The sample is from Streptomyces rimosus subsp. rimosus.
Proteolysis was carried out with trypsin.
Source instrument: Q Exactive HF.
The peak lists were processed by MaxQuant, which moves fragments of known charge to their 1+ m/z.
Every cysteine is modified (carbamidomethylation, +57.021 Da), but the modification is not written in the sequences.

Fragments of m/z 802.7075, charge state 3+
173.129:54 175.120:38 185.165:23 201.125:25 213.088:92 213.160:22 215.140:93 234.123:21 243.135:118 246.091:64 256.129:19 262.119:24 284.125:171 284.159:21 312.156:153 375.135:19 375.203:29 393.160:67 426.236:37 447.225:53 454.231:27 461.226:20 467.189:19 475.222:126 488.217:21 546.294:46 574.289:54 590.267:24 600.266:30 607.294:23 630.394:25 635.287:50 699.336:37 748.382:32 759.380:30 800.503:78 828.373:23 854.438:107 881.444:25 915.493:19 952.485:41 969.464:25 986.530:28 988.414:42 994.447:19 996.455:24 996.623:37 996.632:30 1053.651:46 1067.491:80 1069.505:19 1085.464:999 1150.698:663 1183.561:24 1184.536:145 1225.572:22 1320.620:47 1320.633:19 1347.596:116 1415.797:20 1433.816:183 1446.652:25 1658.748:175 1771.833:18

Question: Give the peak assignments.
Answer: y1 175.12, PD internal 213.09, a2 215.14, NF-CO internal 234.12, b2 243.14, MN internal 246.09, NF internal 262.12, PDV internal 312.16, EMN internal 375.14, NFL internal 375.20, MNF internal 393.16, PDVY internal 475.22, b4 488.22, PDVYV internal 574.29, y5 600.27, a5 607.29, b5 635.29, y6 699.34, y7 828.37, y8 988.41, y9 1085.46, y10 1184.54, y11 1347.60, y12 1446.65, y14 1658.75, y15 1771.83

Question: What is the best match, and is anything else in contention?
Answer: IEMNFLPDVYVPCEVCHGAR [99%]

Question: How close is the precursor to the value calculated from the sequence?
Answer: That is an error of +1.7 ppm, since the calculated m/z is 802.7062.